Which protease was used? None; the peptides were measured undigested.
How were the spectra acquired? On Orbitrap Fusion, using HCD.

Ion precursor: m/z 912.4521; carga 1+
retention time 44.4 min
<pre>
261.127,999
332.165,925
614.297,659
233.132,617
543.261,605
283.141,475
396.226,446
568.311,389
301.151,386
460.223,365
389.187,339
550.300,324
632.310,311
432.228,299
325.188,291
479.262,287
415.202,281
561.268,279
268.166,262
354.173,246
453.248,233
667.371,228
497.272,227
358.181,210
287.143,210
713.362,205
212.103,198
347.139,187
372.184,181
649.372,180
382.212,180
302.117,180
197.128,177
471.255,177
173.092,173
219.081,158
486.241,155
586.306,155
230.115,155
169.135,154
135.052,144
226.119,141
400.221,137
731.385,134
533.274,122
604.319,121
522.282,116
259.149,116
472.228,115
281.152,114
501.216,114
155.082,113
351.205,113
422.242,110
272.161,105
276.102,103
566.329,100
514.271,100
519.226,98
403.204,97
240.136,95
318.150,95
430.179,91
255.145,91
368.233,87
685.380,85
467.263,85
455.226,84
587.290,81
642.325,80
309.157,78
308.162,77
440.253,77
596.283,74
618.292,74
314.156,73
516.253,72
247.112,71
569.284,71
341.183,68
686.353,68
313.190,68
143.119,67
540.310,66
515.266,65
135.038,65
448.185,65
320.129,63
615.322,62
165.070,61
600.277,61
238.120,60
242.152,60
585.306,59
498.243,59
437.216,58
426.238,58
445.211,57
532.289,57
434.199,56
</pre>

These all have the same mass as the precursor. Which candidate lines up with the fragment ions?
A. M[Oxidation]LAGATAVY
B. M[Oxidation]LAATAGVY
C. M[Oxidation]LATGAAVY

Answer: A, M[Oxidation]LAGATAVY.

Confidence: high
Ions assigned: y(2) 281.152, b(2) 261.127, b(3) 332.165, b(4) 389.187, b(5) 460.223, b(6) 561.268, b(7) 632.310, b(8) 731.385, b(2)-CH4SO 197.128, b(3)-CH4SO 268.166, b(4)-CH4SO 325.188, b(5)-CH4SO 396.226, b(6)-CH4SO 497.272, b(6)-H2O 543.261, b(7)-CH4SO 568.311, b(7)-H2O 614.297, b(8)-H2O 713.362, a(2) 233.132, a(5) 432.228, a(6) 533.274, a(7) 604.319, internal GAT-H2O 212.103, internal GAT 230.115, internal LAG 242.152, internal TAV 272.161, internal AGAT 301.151, internal LAGA 313.190